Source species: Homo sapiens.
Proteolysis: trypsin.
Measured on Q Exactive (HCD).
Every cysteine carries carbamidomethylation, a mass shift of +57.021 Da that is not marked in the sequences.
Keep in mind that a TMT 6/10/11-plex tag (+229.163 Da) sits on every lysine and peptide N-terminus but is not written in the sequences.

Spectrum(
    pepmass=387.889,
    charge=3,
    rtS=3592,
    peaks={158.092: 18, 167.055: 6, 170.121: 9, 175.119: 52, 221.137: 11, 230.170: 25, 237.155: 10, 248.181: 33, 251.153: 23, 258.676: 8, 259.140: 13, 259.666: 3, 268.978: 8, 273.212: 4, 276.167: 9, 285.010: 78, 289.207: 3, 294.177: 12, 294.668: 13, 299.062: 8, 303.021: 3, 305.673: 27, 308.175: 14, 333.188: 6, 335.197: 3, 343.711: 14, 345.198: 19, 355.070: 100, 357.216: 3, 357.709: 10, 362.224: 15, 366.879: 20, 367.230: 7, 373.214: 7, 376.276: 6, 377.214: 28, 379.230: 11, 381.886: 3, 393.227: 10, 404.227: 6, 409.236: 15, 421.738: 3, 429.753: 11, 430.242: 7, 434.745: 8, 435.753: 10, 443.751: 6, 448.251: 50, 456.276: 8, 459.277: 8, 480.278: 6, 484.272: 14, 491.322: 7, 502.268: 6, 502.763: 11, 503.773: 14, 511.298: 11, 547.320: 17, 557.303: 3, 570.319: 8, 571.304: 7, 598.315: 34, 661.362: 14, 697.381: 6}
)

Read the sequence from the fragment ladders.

The precursor has m/z 387.889 and charge 3+, which gives a neutral mass of 1160.645 Da.

For the y series, read from the C-terminus and start from water plus a proton (19.018):
y1 175.119: +156.101 = R
y2 276.167: +101.048 = T
y3 377.214: +101.047 = T
y4 448.251: +71.037 = A
y5 547.320: +99.069 = V
y6 661.362: +114.042 = N
Interval from the last y ion to the full peptide (MH+): 500.29 = tentatively D + R, after taking off the terminal +229.16, order unknown

Partial sequence: <gap 500.29>NVATTR.

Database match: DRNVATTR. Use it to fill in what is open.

Gap 500.29 -> [+229.1629]-DR (500.291)
Its calculated mass is 1160.646 Da, and the precursor gives 1160.645.

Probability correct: 0.99
Ions assigned: {"y1-17": 158.092, "y1": 175.119, "cleaved tag": 230.170, "b2^2": 251.153, "y2-17": 259.140, "y2": 276.167, "b3^2": 308.175, "b1": 345.198, "b4^2": 357.709, "y3": 377.214, "p-18^3": 381.886, "b5^2": 393.227, "y7^2": 409.236, "y4-18": 430.242, "b6-18^2": 434.745, "b6^2": 443.751, "y4": 448.251, "b2-17": 484.272, "y5": 547.320, "b3-17": 598.315, "y6": 661.362, "b4-17": 697.381}